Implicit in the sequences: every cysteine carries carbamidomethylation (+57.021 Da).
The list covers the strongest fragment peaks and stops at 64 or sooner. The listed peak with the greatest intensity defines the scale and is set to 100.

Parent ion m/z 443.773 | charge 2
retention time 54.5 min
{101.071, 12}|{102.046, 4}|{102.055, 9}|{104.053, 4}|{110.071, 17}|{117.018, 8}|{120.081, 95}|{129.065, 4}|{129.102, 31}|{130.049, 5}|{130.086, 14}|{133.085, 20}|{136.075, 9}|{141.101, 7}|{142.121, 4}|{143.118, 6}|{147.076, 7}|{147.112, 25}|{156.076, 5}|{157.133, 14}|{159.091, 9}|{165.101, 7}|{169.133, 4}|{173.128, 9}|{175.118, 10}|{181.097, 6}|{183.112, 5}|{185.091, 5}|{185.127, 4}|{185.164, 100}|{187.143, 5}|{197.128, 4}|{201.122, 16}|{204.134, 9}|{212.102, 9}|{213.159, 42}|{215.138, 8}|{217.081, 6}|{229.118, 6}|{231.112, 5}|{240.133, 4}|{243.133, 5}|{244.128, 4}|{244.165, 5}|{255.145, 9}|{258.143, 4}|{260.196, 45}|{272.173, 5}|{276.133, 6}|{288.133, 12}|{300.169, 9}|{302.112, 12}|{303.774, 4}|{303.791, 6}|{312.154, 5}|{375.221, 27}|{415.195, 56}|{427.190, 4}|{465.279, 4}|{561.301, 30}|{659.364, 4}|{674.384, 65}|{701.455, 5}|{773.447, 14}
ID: LVIWDIK
Confidence in the match: confident
Modified residues: none | Explained intensity: 56% | Cleavages seen: 6 of 6 | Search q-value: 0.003 | Protein: Actin-related protein 2/3 complex subunit (LOC116291185, A0A6P8HNC4) | Precursor neutral mass: 885.531 Da
Ion assignments:
- y1-H2O, 129.102
- y1-NH3, 130.086
- y1, 147.112
- imm(W), 159.091
- a2, 185.164
- int DI-CO, 201.122
- b2, 213.159
- int DI, 229.118
- y2, 260.196
- int IW-CO, 272.173
- int IW, 300.169
- int WD, 302.112
- y3, 375.221
- int IWD, 415.195
- y4, 561.301
- y5, 674.384
- y6, 773.447

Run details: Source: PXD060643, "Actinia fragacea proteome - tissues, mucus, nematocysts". The sample analysed here came from Actinia fragacea. Conditions of this sample: extract: SDT buffer protein extract, trypsin digest. Protein digestion was performed with trypsin. Recorded with HCD fragmentation (instrument: Q Exactive HF).